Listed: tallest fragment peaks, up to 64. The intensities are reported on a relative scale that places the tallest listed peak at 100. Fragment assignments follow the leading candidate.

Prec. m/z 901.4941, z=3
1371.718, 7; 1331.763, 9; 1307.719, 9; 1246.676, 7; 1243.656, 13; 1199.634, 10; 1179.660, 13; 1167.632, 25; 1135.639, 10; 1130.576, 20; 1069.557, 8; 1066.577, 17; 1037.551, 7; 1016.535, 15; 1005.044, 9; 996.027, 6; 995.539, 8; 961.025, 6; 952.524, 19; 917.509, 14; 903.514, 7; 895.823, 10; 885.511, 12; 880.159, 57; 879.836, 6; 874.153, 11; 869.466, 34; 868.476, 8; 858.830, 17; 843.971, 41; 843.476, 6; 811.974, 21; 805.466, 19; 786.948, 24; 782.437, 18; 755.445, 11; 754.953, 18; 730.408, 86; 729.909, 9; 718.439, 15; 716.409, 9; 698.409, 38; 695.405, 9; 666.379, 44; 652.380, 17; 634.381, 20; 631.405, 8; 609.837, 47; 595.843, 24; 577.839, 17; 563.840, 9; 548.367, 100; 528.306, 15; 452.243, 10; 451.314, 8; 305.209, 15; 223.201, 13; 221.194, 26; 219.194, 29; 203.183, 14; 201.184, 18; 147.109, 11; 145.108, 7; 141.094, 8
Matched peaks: 305.209: intact tag, 451.314: y1, 452.243: b1, 528.306: b4++, 548.367: y2, 609.837: b5++, 631.405: y3-CH4SO, 666.379: b6++, 695.405: y3, 718.439: y4-CH4SO, 730.408: b7++, 782.437: y4, 786.948: b8++, 805.466: y5-CH4SO, 843.971: b9++, 869.466: y5, 880.159: p-CH4SO+++, 895.823: p-NH3+++, 917.509: b10++, 961.025: b11++, 995.539: b12-H2O++, 996.027: b12-NH3++, 1016.535: y6, 1066.577: y7-CH4SO, 1130.576: y7, 1179.660: y8-CH4SO, 1243.656: y8, 1307.719: y9-CH4SO, 1331.763: b6, 1371.718: y9
Call: [iTRAQ8plex]-M[Oxidation]K[iTRAQ8plex]GNYIQLNFSSM[Oxidation]PK[iTRAQ8plex] (99%)
PTMs: an iTRAQ 8-plex tag on the N-terminus, oxidation on M1, an iTRAQ 8-plex tag on K2, oxidation on M13 and an iTRAQ 8-plex tag on K15; Chemical formula: C99[13C]21H196N29[15N]3O33S2; Precursor mass error: -3.5 ppm; Cleavages seen: 12 of 14; Source protein: Small ribosomal subunit protein bS6c (rps6, A0T0L0); Protein's organism: Phaeodactylum tricornutum; Residues whose order the peaks leave open: K2-N4

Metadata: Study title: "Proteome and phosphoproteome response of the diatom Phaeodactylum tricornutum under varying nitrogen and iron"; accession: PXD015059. Source organism: Phaeodactylum tricornutum. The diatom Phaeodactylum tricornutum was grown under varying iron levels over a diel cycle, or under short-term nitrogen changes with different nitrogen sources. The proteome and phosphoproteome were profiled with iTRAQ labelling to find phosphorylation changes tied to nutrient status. Conditions of this sample: material: cells. For digestion, trypsin was used. Which instrument? LTQ Orbitrap Velos.